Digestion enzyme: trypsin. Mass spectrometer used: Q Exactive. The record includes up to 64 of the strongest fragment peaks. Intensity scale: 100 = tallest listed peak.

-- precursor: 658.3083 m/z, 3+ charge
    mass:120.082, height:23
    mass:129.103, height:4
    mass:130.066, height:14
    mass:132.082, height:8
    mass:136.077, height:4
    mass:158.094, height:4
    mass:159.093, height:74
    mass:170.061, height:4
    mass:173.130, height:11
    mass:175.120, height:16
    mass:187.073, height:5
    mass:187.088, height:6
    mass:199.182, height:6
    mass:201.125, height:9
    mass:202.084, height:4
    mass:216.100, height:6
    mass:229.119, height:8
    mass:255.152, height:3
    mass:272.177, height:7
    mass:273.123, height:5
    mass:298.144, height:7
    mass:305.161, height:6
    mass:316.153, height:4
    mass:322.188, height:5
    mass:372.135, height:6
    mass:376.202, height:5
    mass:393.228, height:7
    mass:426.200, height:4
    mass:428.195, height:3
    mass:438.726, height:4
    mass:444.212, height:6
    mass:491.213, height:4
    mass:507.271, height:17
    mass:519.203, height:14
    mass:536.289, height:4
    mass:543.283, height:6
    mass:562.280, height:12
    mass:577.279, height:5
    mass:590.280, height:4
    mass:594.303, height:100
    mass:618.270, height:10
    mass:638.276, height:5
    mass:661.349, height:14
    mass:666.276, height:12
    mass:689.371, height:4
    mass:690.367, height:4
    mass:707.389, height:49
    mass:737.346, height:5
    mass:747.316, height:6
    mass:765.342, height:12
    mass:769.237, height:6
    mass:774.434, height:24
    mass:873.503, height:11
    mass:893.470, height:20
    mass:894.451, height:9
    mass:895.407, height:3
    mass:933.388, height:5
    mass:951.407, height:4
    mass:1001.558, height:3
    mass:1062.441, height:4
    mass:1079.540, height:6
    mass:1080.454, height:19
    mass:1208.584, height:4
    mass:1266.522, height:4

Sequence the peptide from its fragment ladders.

Taking the precursor at m/z 658.3083 with its charge of 3+, we get a neutral mass of 1971.903 Da.

In the y series, reading runs from the C-terminus and begins at water plus a proton (19.018):
y1 175.120: +156.102 = R
y2 322.188: +147.068 = F
y3 393.228: +71.040 = A
y4 507.271: +114.043 = N
y5 594.303: +87.032 = S
y6 707.389: +113.086 = L/I
y7 893.470: +186.081 = W
y ion 1079.540: +186.070 = possibly W, or A + D, or E + G
y ion 1208.584: +129.044 = E
The gap from the last y ion to the whole peptide (MH+) is 764.33, which corresponds to a stretch that the mass alone does not identify

b series read N-terminus first; origin at a proton (1.007):
b ion 519.203: +518.196 = a stretch that the mass alone does not identify
b ion 666.276: +147.073 = F
b ion 765.342: +99.066 = V
b ion 951.407: +186.065 = possibly W, or A + D, or E + G
b ion 1080.454: +129.047 = E
b ion 1266.522: +186.068 = W

Across the two ladders, b 951.407 to the complement of y 1079.540: 57.03 = G

So far the sequence reads {518.196}FVEGEWLSNAFR, with masses in place of the unread parts. Any L could be I.

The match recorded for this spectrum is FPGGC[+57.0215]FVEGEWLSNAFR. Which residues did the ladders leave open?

Gap 518.196 -> FPGGC[+57.0215] (518.195)
Calculated mass 1971.894 Da; observed 1971.903 Da.

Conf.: 99%
Identified fragments: immonium F at 120.082 | y1-NH3 at 158.094 | immonium W at 159.093 | internal LS-CO at 173.130 | y1 at 175.120 | internal EG at 187.073 | internal LS at 201.125 | internal SN at 202.084 | internal VE at 229.119 | internal SNA at 273.123 | y2-NH3 at 305.161 | y2 at 322.188 | internal PGGC[+57.0215] at 372.135 | y3-NH3 at 376.202 | y3 at 393.228 | y7-NH3²⁺ at 438.726 | a5 at 491.213 | y4 at 507.271 | b5 at 519.203 | y5-NH3 at 577.279 | y5 at 594.303 | a6 at 638.276 | b6 at 666.276 | y6-H2O at 689.371 | y6-NH3 at 690.367 | y6 at 707.389 | a7 at 737.346 | b7 at 765.342 | y7 at 893.470 | b9-H2O at 933.388 | b9 at 951.407 | b10-H2O at 1062.441 | y9 at 1079.540 | b10 at 1080.454 | y10 at 1208.584 | b11 at 1266.522